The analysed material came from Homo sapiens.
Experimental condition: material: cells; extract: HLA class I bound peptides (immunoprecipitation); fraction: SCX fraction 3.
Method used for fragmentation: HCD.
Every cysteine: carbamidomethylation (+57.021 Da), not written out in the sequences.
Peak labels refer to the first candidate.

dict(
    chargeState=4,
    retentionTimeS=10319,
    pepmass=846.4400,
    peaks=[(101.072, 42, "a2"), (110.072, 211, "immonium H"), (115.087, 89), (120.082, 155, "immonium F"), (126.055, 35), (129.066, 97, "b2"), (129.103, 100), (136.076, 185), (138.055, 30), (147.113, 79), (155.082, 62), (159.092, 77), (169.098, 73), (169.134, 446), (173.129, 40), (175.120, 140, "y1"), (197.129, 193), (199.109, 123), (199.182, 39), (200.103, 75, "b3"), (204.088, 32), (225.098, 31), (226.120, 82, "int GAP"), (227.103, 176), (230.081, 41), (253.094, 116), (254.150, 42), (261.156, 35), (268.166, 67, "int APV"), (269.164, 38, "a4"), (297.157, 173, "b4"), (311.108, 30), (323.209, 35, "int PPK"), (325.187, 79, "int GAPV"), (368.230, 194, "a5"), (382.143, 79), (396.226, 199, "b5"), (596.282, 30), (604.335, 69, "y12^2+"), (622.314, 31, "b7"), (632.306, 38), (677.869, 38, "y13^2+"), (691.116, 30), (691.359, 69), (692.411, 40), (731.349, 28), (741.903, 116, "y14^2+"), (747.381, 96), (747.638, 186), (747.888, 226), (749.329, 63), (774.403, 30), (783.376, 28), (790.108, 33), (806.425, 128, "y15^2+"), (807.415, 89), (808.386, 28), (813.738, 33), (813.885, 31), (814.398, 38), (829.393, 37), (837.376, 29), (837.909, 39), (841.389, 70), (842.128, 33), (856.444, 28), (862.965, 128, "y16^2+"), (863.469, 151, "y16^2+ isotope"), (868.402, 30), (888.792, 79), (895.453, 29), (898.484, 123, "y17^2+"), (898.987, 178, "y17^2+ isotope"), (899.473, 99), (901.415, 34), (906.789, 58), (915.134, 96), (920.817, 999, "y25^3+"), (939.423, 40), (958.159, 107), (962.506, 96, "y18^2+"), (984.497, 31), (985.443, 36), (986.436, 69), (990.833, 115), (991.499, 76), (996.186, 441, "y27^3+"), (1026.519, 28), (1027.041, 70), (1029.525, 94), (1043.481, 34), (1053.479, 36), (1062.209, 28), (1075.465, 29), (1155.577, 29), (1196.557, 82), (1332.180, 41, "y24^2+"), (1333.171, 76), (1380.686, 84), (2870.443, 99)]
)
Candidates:
- AGAPVPEPPKEEQQQALEQFAAAAAHSTPVRR with an M+1 precursor - 85%
- AGAPVPEPPKEEQQ[+0.9840]QALEQFAAAAAHSTPVRR - 5%
Share of listed intensity explained: 45% | Bonds covered: 14 of 31 | Protein: Band 4.1-like protein 3 (EPB41L3, Q9Y2J2) | Residues: 29-60 | Measured neutral mass: 3381.731 Da (M+1 peak) | Residues the ladder does not order: A1-G2, P6-E7, P9-Q14, A21-R31